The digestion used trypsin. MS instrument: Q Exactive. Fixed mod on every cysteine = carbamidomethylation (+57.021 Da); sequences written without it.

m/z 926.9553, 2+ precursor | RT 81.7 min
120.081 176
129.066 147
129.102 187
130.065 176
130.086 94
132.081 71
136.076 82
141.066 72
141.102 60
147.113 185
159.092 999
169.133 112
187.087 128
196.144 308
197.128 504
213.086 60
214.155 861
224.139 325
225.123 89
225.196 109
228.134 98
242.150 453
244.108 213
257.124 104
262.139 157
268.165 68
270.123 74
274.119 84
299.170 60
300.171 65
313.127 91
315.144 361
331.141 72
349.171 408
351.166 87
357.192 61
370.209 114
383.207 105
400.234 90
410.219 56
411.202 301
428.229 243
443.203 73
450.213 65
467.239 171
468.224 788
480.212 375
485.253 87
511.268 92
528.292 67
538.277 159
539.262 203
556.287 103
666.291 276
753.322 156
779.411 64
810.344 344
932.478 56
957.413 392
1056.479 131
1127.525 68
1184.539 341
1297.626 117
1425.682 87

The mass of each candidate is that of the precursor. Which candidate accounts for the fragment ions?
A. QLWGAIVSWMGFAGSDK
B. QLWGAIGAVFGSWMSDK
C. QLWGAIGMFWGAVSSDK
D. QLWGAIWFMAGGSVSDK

Which one? B, QLWGAIGAVFGSWMSDK. Ion types: b and y; matched: 10 for A, 17 for B, 11 for C and 10 for D.

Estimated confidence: 0.99
Marked peaks: 120.081 = imm. F; 129.066 = int GA; 129.102 = y1-H2O; 130.086 = y1-NH3; 147.113 = y1; 159.092 = imm. W; 214.155 = a2; 224.139 = b2-H2O; 225.123 = b2-NH3; 228.134 = int GAV; 242.150 = b2; 244.108 = int WG; 262.139 = y2; 274.119 = int SW; 299.170 = int GAIG; 300.171 = int LW; 313.127 = int GSW-H2O; 315.144 = int WGA; 331.141 = int GSW; 349.171 = y3; 357.192 = int LWG; 400.234 = a3; 410.219 = b3-H2O; 411.202 = b3-NH3; 428.229 = b3; 467.239 = b4-H2O; 468.224 = b4-NH3; 480.212 = y4; 485.253 = b4; 528.292 = a5; 538.277 = b5-H2O; 539.262 = b5-NH3; 556.287 = b5; 666.291 = y5; 753.322 = y6; 810.344 = y7; 957.413 = y8; 1056.479 = y9; 1127.525 = y10; 1184.539 = y11; 1297.626 = y12; 1425.682 = y14